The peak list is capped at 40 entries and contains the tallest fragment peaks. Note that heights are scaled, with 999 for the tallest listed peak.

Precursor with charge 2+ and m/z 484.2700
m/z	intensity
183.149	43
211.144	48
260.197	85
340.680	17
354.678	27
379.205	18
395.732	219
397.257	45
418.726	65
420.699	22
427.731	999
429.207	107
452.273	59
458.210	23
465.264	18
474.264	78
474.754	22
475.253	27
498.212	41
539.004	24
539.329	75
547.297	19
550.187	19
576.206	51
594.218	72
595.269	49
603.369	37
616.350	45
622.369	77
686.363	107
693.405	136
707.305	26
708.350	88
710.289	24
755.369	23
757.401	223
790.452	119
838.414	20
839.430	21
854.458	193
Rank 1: IPAM(ox)AAHLK (90%)
Modifications: oxidation on M4
Elemental formula: C43H74N12O11S
Theoretical neutral mass: 966.5321 Da
Intensity explained: 77%
Backbone bonds with an ion: 6 of 8
Source protein: Vitrin (VIT, Q6UXI7)
Taxon: Homo sapiens
Observed mass: 966.525 Da
Peak labels: 260.197 (y2), 397.257 (y3), 539.329 (y5), 686.363 (y6), 757.401 (y7), 379.205 (y7²⁺), 854.458 (y8), 427.731 (y8²⁺), 211.144 (b2), 708.350 (b7), 354.678 (b7²⁺), 622.369 (y6-CH4SO), 693.405 (y7-CH4SO), 790.452 (y8-CH4SO), 395.732 (y8-CH4SO²⁺), 183.149 (a2), 452.273 (precursor-CH4SO²⁺), 458.210 (int. PAM(ox)AA), 595.269 (int. PAM(ox)AAH)

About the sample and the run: Sample source (organism): Homo sapiens. Sample details: material: exosomes (extracellular vesicles) from AML blasts; clinical group: acute myeloid leukemia; method: LC-MS/MS, Q Exactive. Proteolysis: trypsin. Fragmentation was done with HCD.